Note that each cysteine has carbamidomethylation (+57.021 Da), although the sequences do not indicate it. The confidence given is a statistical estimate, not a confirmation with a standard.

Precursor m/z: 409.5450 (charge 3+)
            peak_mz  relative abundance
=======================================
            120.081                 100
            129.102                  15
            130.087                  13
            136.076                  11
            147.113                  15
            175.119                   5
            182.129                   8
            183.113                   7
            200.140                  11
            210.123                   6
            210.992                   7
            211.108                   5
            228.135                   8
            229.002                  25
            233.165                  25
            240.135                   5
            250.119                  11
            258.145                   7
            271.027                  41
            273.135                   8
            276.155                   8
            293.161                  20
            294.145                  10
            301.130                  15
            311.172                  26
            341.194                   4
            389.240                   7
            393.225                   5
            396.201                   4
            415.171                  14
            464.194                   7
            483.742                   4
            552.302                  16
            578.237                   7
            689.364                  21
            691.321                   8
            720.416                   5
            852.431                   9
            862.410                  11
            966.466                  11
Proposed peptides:
1. FINYHYLEK (confidence 99%)
Modifications: none | Molecular formula: C60H83N13O15 | Share of listed intensity explained: 61% | Backbone bonds with an ion: 7 of 8 | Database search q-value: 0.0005 | Protein: Mitochondrial pyruvate carrier (LOC113496855, A0A7E5VV60)
Ions assigned: 120.081 is imm F, 233.165 is a2, 689.364 is y5, 552.302 is y4, 129.102 is y1-H2O, 301.130 is internal YH, 147.113 is y1, 415.171 is internal NYH, 130.087 is y1-NH3, 966.466 is y7, 200.140 is internal IN-CO, 136.076 is imm Y, 852.431 is y6, 228.135 is internal IN, 273.135 is internal YH-CO, 276.155 is y2, 464.194 is internal YHY, 578.237 is internal NYHY, 258.145 is y2-H2O, 389.240 is y3, 483.742 is y7^2

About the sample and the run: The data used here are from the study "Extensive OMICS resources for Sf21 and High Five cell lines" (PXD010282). The study covers Spodoptera frugiperda and Trichoplusia ni. The sample: strain: High Five; material: cells; extract: tryptic peptides, high pH reversed-phase prefractionated; method: MaxQuant Andromeda peak list, HCD FTMS. Proteins were cut into peptides with trypsin. Fragment m/z values are singly charged equivalents where a charge could be assigned, and as recorded otherwise.